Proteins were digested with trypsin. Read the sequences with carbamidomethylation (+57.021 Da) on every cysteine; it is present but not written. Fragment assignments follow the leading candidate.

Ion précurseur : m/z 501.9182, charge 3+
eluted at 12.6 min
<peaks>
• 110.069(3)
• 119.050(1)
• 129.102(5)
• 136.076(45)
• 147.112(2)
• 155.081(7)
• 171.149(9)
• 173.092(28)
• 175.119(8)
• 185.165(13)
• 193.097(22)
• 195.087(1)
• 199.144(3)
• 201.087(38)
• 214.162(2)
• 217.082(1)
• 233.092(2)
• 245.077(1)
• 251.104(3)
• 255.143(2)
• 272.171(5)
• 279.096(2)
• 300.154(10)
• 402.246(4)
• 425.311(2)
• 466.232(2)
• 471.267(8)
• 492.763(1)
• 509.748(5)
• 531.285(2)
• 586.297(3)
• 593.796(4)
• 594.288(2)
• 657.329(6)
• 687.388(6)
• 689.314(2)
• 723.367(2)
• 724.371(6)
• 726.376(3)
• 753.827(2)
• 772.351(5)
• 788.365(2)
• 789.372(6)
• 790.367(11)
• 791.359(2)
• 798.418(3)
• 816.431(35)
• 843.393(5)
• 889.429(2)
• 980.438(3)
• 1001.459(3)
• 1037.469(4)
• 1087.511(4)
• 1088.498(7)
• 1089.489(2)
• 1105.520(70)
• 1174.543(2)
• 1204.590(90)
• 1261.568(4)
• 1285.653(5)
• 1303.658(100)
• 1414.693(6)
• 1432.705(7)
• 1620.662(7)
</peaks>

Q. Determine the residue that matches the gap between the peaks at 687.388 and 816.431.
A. Subtraction gives 129.043, which matches the residue mass of glutamate (E) (129.043).

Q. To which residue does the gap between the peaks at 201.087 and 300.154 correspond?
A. The residue mass of valine (V) is 99.068, which matches the gap of 99.067.

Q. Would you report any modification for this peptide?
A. No reportable modification.

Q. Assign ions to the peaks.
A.
175.12  y(1) +R
402.25  y(4) +GGL
531.29  y(5) +E
687.39  y(6) +R
816.43  y(7) +E
466.23  y(8)^2 +D
509.75  y(9)^2 +S
1105.52  y(10) +S
1204.59  y(11) +V
1303.66  y(12) +V
1432.71  y(13) +E
201.09  b(2) +AE
300.15  b(3) +V
798.42  y(7)-H2O
1001.46  y(9)-NH3
1087.51  y(10)-H2O
1088.50  y(10)-NH3
593.80  y(11)-H2O^2
594.29  y(11)-NH3^2
1285.65  y(12)-H2O
1414.69  y(13)-H2O
173.09  a(2)
171.15  int(VV-CO)
199.14  int(VV)
217.08  int(DE-CO)
245.08  int(DE)

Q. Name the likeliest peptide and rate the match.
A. AEVVSSDEREGGLR
Reliability: 0.99

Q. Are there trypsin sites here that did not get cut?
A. No cut occurred after R9, so the count is 1.